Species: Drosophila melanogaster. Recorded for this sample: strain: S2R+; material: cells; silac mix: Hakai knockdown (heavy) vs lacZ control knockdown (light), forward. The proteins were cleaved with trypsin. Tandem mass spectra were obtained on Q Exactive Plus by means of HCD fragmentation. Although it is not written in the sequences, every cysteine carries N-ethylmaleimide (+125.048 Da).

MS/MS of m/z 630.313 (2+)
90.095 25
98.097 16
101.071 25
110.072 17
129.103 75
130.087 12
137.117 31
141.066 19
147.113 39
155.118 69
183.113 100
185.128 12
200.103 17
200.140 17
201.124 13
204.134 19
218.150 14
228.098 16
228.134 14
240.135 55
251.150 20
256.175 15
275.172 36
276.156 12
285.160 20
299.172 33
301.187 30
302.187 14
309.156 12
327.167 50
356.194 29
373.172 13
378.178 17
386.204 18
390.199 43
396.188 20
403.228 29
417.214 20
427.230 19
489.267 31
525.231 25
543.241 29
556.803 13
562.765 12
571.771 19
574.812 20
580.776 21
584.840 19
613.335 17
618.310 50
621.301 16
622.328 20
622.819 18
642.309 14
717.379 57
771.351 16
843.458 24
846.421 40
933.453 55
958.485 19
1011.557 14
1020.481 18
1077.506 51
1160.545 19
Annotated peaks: none made
Peptide matches: not identified
Neutral mass: 1258.611 Da